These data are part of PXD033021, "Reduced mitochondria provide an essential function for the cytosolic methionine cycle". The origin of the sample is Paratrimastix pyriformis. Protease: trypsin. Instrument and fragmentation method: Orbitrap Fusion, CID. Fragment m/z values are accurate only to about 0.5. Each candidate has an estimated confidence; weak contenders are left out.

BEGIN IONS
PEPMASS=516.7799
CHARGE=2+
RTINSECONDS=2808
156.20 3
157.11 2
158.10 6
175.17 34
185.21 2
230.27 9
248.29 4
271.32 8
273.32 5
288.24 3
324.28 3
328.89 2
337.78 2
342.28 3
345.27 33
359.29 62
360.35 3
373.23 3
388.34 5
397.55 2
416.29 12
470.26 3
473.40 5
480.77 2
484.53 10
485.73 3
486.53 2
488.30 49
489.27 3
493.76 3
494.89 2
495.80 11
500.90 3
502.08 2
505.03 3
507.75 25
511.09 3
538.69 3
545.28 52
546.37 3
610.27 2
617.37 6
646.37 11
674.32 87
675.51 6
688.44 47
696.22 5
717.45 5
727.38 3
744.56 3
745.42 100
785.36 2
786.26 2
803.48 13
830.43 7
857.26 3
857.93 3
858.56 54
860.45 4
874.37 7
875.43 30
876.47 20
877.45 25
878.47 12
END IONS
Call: [TMT6plex]-DAEEAIR (confidence 80%); [TMT6plex]-DAEEALR (confidence 20%)
I/L variants: identical fragment masses.
Neutral mass: 1031.545 Da
Peak assignments under the best match: 745.42 (b_5+) | 674.32 (b_4+) | 359.29 (y_3+) | 858.56 (b_6+) | 545.28 (b_3+) | 488.30 (y_4+) | 688.44 (y_6+) | 175.17 (y_1+) | 345.27 (b_1+) | 507.75 (prec-H2O++) | 416.29 (b_2+) | 646.37 (a_4+) | 271.32 (y_2-NH3+) | 617.37 (y_5+) | 675.51 (b_4+ isotope) | 158.10 (y_1-NH3+) | 717.45 (a_5+) | 388.34 (a_2+) | 727.38 (b_5-H2O+) | 489.27 (y_4+ isotope) | 342.28 (y_3-NH3+) | 546.37 (b_3+ isotope) | 288.24 (y_2+) | 360.35 (y_3+ isotope) | 470.26 (y_4-H2O+)